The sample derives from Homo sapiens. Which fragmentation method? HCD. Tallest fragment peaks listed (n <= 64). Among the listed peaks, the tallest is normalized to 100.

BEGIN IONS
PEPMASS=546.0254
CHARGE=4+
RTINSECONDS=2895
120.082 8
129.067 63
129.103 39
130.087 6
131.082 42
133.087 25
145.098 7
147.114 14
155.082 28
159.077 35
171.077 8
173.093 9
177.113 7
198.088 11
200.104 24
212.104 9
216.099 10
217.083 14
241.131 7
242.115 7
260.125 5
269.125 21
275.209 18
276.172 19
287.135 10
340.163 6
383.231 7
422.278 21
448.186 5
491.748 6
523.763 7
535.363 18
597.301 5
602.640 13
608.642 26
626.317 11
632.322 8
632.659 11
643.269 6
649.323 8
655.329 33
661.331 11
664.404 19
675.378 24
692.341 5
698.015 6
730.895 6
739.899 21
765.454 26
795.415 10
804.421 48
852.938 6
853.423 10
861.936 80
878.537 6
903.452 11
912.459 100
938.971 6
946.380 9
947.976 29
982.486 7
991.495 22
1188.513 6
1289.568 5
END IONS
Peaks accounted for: 120.08 is imm(F) | 129.07 is b2 | 129.10 is y1-H2O | 130.09 is y1-NH3 | 131.08 is int AS-CO | 145.10 is int AT-CO | 147.11 is y1 | 155.08 is int AT-H2O | 159.08 is int AS | 173.09 is int AT | 198.09 is int GAS-H2O | 200.10 is b3 | 216.10 is int GAS | 217.08 is int TD | 242.12 is int SAT-H2O | 260.13 is int SAT | 269.13 is b4-H2O | 275.21 is y2 | 276.17 is int FK | 287.14 is b4 | 340.16 is b5-H2O | 383.23 is y6++ | 422.28 is y3 | 535.36 is y4 | 608.64 is y15+++ | 632.32 is y16+++ | 632.66 is y16+++ isotope | 643.27 is b13-H2O++ | 661.33 is y17+++ | 664.40 is y5 | 675.38 is y11++ | 730.90 is y12-H2O++ | 739.90 is y12++ | 765.45 is y6 | 795.42 is y13-H2O++ | 804.42 is y13++ | 853.42 is y14-NH3++ | 861.94 is y14++ | 878.54 is y7 | 903.45 is y15-H2O++ | 912.46 is y15++ | 938.97 is y16-H2O++ | 947.98 is y16++ | 982.49 is y17-H2O++ | 991.50 is y17++
Top hit: AGASATDEEARDELTEIFKK
Confidence in the match: near certain, 99%
Other possibilities: none
Modifications: none; Elemental formula: C92H149N25O36; Monoisotopic mass: 2180.0597 Da; Mass error: +5.9 ppm; Bonds covered: 15 of 19; Source protein: Ubiquitin-associated domain-containing protein 1 (UBAC1, Q9BSL1); Measured neutral mass: 2180.072 Da